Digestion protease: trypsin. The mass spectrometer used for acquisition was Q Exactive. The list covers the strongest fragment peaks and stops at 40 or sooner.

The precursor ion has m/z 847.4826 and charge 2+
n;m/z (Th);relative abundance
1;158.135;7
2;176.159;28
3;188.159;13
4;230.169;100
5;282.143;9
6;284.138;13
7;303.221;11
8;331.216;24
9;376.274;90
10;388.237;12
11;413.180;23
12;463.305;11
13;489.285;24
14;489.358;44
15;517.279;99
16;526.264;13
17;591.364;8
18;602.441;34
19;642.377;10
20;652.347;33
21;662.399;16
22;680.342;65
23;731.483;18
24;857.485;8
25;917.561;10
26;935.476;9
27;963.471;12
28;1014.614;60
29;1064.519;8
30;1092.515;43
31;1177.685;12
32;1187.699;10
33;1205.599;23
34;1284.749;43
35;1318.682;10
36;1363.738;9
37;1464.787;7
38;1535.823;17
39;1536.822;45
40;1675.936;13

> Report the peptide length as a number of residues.
10 residues long.

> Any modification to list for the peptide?
Affirmative: a TMT 6/10/11-plex tag on the N-terminus and a TMT 6/10/11-plex tag on K10.

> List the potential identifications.
(tmt)-TGEYPWEIIK(tmt)
Confidence: secure, 99%
Not ruled out: n/a

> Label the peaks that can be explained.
[(230.169, "whole tag"), (284.138, "internal PW"), (303.221, "a1"), (331.216, "b1"), (376.274, "y1"), (388.237, "b2"), (413.180, "internal PWE"), (489.285, "a3"), (489.358, "y2"), (517.279, "b3"), (526.264, "internal PWEI"), (602.441, "y3"), (652.347, "a4"), (680.342, "b4"), (731.483, "y4"), (917.561, "y5"), (935.476, "a6"), (963.471, "b6"), (1014.614, "y6"), (1064.519, "a7"), (1092.515, "b7"), (1177.685, "y7"), (1205.599, "b8"), (1318.682, "b9"), (1363.738, "y9")]

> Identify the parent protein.
Medium-chain specific acyl-CoA dehydrogenase, mitochondrial (NEMVEDRAFT_v1g125111, A7SNP7), residues 39 to 48.

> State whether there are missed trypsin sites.
Zero missed sites.

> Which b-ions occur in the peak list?
b1, b2, b3, b4, b6, b7, b8 and b9.